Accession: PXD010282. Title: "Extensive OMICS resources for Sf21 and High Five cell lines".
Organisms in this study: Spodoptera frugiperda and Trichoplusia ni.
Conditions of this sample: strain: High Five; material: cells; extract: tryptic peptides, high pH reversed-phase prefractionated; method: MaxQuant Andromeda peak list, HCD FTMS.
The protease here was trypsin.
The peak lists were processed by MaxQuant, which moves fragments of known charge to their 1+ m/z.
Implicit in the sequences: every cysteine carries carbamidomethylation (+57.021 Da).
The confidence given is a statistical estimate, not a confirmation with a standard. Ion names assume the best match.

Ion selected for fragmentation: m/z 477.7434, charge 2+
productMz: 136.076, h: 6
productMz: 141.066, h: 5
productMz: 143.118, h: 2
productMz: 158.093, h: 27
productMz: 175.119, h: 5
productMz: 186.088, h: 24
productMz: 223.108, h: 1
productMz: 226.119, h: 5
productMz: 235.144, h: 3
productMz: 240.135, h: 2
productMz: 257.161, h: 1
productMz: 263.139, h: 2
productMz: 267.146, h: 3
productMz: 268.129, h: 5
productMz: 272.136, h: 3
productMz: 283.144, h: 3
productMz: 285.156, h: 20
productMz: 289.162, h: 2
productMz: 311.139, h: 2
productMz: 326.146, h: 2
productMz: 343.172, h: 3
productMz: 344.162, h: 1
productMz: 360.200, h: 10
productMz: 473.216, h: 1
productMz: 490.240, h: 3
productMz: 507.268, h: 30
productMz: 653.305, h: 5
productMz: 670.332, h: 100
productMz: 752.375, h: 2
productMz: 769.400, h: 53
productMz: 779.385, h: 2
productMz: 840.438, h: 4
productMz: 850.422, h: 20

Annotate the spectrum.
[(175.119, "y(1) +R"), (289.162, "y(2) +N"), (360.200, "y(3) +A"), (507.268, "y(4) +F"), (670.332, "y(5) +Y"), (769.400, "y(6) +V"), (840.438, "y(7) +A"), (186.088, "b(2) +NA"), (285.156, "b(3) +V"), (272.136, "y(2)-NH3"), (343.172, "y(3)-NH3"), (490.240, "y(4)-NH3"), (653.305, "y(5)-NH3"), (752.375, "y(6)-NH3"), (267.146, "b(3)-H2O"), (268.129, "b(3)-NH3"), (158.093, "a(2)"), (257.161, "a(3)"), (235.144, "int VY-CO"), (263.139, "int VY"), (283.144, "int YF-CO"), (311.139, "int YF"), (136.076, "immonium Y")]

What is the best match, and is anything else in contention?
1. NAVYFANR (0.99)

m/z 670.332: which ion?
At m/z 670.332: y(5), corresponding to the last 5 residues (YFANR), charge 1+.